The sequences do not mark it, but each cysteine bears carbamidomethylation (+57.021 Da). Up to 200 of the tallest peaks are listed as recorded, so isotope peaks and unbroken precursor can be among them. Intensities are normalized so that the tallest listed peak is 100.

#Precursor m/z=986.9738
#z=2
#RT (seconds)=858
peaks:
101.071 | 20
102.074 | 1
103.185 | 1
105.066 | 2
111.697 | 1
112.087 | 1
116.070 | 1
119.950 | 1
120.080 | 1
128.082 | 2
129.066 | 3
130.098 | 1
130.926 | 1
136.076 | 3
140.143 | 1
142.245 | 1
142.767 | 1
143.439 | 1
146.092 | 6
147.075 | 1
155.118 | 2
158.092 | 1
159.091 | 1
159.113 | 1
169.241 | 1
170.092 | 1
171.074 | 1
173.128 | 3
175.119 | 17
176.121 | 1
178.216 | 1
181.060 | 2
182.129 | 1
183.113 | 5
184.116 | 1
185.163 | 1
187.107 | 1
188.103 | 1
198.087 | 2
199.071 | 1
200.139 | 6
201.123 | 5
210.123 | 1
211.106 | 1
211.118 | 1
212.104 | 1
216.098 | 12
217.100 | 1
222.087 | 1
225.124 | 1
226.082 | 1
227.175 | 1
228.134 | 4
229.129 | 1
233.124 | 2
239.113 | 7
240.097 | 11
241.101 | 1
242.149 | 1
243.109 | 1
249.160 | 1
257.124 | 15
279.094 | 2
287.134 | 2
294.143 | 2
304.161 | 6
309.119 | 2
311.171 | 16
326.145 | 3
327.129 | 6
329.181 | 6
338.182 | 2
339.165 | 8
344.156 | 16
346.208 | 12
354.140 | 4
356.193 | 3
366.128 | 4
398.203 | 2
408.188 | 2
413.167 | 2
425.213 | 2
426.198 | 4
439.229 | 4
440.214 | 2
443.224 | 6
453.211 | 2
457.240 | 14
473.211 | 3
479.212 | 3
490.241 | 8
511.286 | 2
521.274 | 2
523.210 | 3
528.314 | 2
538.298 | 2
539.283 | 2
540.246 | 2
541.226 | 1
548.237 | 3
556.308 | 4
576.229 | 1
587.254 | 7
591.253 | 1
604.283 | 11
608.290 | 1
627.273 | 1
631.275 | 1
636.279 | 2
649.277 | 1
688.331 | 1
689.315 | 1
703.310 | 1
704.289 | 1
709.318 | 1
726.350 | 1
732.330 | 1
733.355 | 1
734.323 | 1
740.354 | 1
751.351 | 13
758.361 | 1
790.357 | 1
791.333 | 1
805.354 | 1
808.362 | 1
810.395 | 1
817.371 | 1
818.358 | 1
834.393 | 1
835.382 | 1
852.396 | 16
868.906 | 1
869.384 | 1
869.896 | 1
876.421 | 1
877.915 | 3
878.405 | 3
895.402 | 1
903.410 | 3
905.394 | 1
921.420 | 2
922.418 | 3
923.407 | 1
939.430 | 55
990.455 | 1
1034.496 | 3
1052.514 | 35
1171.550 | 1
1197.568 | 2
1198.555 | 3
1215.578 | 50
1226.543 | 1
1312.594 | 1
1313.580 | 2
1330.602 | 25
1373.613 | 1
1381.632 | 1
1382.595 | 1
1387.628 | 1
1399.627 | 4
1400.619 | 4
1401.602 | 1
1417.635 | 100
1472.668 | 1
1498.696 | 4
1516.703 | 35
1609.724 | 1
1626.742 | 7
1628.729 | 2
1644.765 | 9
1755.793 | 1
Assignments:
101.071	imm(Q)
102.074	imm(Q) isotope
112.087	imm(R-NH3)
120.080	imm(F)
136.076	imm(Y)
158.092	y1-NH3
159.091	imm(W)
159.113	VS-CO internal
173.128	a2
175.119	y1
176.121	y1 isotope
183.113	b2-H2O
184.116	b2-H2O isotope
187.107	VS internal
188.103	SQ-CO internal
198.087	SQ-H2O internal
200.139	QV-CO internal
201.123	b2
216.098	SQ internal
217.100	SQ internal isotope
228.134	QV internal
229.129	QQ-CO internal
257.124	QQ internal
287.134	y2-NH3
304.161	y2
311.171	b3-H2O
326.145	SQQ-H2O internal
329.181	b3
344.156	SQQ internal
356.193	QQV internal
366.128	SDY internal
439.229	b4-H2O
440.214	b4-NH3
443.224	SQQV internal
457.240	b4
473.211	y3-NH3
479.212	SDYL internal
490.241	y3
528.314	a5
538.298	b5-H2O
539.283	b5-NH3
556.308	b5
587.254	y4-NH3
604.283	y4
608.290	y9++
709.318	y11++
734.323	y5-NH3
740.354	b7-H2O
751.351	y5
758.361	b7
834.393	y6-H2O
852.396	y6
877.915	y14-H2O++
878.405	y14-NH3++
939.430	y7
1052.514	y8
1197.568	y9-H2O
1198.555	y9-NH3
1215.578	y9
1312.594	y10-H2O
1313.580	y10-NH3
1330.602	y10
1399.627	y11-H2O
1417.635	y11
1498.696	y12-H2O
1516.703	y12
1626.742	y13-H2O
1644.765	y13
1755.793	y14-NH3
Proposed peptide: LSQQVSDYLSTFNWER
Certainty: 99%
PTMs: none; Molecular formula: C88H129N23O29; Error: +0.2 ppm; Intensity explained: 78%; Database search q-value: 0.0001; Observed mass: 1971.933 Da; Residues whose order the peaks leave open: L1-S2

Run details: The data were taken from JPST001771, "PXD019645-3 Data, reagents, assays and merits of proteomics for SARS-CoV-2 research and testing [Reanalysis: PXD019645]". The sample: material: cells. Proteins were cut into peptides with trypsin. Acquisition instrument: Orbitrap Fusion Lumos.